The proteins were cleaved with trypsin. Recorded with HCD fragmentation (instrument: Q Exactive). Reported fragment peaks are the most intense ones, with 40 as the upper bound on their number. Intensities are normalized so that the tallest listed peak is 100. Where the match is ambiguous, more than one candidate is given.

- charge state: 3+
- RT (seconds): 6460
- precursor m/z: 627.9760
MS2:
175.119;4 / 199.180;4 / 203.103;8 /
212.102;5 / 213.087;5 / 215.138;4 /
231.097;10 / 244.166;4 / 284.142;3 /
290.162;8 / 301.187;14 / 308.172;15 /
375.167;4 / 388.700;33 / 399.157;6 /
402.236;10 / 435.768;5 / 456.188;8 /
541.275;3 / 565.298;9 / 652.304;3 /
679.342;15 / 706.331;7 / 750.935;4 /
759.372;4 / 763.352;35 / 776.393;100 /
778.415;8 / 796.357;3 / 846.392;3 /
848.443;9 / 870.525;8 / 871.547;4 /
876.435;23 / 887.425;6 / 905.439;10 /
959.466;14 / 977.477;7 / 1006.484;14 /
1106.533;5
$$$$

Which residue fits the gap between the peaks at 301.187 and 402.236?
Measured gap 101.049 versus residue mass 101.048: a match to threonine (T).

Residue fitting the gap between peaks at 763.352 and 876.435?
Delta = 113.083; match: leucine or isoleucine (L/I) (residue mass 113.084).

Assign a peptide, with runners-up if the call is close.
GLHPWDGITEPNYTGPK [0.99]

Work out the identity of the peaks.
203.10 [int(TE-28)], 212.10 [int(PN)], 213.09 [int(TE-18)], 215.14 [int(IT)], 231.10 [int(TE)], 244.17 [y(2)], 284.14 [int(PW)], 290.16 [b(3)-18], 301.19 [y(3)], 308.17 [b(3)], 375.17 [int(PNY)], 388.70 [y(7)^2], 402.24 [y(4)], 456.19 [int(PWDG)], 565.30 [y(5)], 679.34 [y(6)], 706.33 [b(6)], 759.37 [y(7)-17], 763.35 [b(7)], 776.39 [y(7)], 848.44 [a(8)], 876.44 [b(8)], 887.43 [y(8)-18], 905.44 [y(8)], 959.47 [b(9)-18], 977.48 [b(9)], 1006.48 [y(9)], 1106.53 [b(10)]

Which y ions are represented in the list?
y2, y3, y4, y5, y6, y7, y8 and y9.

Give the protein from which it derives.
Hydrogenase large subunit (mbhL1, O66895), residues 383 to 399.